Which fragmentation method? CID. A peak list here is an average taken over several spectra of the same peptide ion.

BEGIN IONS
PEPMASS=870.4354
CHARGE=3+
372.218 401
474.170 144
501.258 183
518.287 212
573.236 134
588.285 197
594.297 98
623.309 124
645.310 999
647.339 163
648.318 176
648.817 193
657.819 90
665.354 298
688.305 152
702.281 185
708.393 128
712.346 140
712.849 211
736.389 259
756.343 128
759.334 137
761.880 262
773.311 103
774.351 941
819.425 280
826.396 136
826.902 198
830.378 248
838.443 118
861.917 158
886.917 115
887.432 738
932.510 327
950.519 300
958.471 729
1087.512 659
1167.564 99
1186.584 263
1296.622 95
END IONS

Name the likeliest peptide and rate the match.
IGSLFFATIGC(cam)GAQVEALEGSEPQK (99%)

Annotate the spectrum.
y3 = 372.218, y4 = 501.258, b5 = 518.287, y5 = 588.285, y6 = 645.310, b6-H2O = 647.339, y12-H2O++ = 648.817, y12++ = 657.819, b6 = 665.354, a7 = 708.393, y14-H2O++ = 712.849, b7 = 736.389, y7-H2O = 756.343, y7 = 774.351, b8-H2O = 819.425, y16++ = 830.378, y17++ = 886.917, y8 = 887.432, b9-H2O = 932.510, b9 = 950.519, y9 = 958.471, y10 = 1087.512, b11 = 1167.564, y11 = 1186.584, y12-H2O = 1296.622

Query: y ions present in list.
y3, y4, y5, y6, y7, y8, y9, y10, y11, y12, y16 and y17.